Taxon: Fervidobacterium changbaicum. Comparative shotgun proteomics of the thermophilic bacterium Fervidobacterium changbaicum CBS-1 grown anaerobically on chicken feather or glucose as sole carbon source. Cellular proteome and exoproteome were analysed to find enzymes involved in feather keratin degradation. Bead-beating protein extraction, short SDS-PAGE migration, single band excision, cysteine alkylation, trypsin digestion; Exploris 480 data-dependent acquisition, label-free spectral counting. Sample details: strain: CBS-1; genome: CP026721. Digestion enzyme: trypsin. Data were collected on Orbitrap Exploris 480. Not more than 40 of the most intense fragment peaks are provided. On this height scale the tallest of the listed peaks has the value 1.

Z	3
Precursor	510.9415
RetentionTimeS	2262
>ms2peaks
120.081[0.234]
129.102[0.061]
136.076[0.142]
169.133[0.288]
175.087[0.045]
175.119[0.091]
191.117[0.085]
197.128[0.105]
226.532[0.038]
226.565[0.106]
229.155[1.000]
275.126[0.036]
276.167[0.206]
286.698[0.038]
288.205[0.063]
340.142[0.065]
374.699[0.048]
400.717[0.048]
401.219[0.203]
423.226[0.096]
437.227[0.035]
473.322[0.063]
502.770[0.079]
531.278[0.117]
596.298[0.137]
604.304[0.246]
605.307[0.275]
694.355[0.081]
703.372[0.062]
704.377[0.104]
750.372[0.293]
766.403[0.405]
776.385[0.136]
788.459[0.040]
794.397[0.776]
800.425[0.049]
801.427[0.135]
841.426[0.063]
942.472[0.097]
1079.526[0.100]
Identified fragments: y(1) +R (175.119); y(4) +GIK (473.322); y(5) 2+ +V (286.698); y(7) +TD (788.459); imm F (120.081)
Assignment: M[Oxidation]FTHPLTDVGIKR (0.90)
Mods: oxidation on M1 | Monoisotopic mass: 1529.8024 Da | Precursor mass error: +0.2 ppm | Share of listed intensity explained: 7% | Backbone bonds with an ion: 4 of 12 | Protein's organism: Fervidobacterium changbaicum